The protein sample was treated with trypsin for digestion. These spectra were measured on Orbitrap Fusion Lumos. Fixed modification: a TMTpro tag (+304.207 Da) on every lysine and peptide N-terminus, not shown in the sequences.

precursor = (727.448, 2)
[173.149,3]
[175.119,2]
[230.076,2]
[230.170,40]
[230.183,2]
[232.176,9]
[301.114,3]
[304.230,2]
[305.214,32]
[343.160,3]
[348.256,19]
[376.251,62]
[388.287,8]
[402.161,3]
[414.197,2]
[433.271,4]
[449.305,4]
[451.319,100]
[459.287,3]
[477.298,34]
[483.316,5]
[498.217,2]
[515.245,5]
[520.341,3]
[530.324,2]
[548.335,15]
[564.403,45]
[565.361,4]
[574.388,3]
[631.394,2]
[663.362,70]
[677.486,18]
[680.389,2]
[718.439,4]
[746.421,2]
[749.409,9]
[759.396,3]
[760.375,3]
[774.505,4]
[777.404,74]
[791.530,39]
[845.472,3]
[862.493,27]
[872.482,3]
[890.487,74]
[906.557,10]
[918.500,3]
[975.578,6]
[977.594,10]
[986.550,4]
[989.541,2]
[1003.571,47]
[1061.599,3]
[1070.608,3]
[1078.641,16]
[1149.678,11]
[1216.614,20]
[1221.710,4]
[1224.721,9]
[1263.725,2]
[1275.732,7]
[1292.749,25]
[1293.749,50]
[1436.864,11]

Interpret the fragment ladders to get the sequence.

The precursor, m/z 727.448 with charge state 2+, has neutral mass 1452.881 Da.

y fragments, read from the C-terminus, starting with one water and one proton (19.018):
y1 451.319: +432.301 = K(+304.21)
y2 564.403: +113.084 = L/I
y3 677.486: +113.083 = L/I
y4 791.530: +114.044 = N
y5 906.557: +115.027 = D
y6 977.594: +71.037 = A
y7 1078.641: +101.047 = T
MH+ - last y ion: 375.25 = A with the terminal +304.21

b series, N-terminal end first, starting from the mass of a proton (1.007):
b1 376.251: +375.244 = A with the terminal +304.21
b2 477.298: +101.047 = T
b3 548.335: +71.037 = A
b4 663.362: +115.027 = D
b5 777.404: +114.042 = N
b6 890.487: +113.083 = L/I
b7 1003.571: +113.084 = L/I
From the last b ion to the whole peptide (MH+ - H2O): 432.31 = K(+304.21)

The spectrum is assigned to ATADNLIK, calculated mass 1452.880 Da. Note that the steps do not separate L from I.

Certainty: secure, 99%
Fragment assignments: 451.319 y1, 890.487 b6, 777.404 b5, 663.362 b4, 376.251 b1, 1003.571 b7, 564.403 y2, 791.530 y4, 477.298 b2, 305.214 cleaved tag, 862.493 a6, 348.256 a1, 677.486 y3, 1078.641 y7, 548.335 b3, 977.594 y6, 906.557 y5, 749.409 a5, 975.578 a7, 718.439 precursor-H2O++, 986.550 b7-NH3, 449.305 a2, 774.505 y4-NH3, 343.160 internal-DNL, 520.341 a3, 872.482 b6-H2O, 760.375 b5-NH3, 459.287 b2-H2O, 402.161 internal-TADN, 759.396 b5-H2O, 301.114 internal-ADN, 230.076 internal-DN, 530.324 b3-H2O, 414.197 internal-ADNL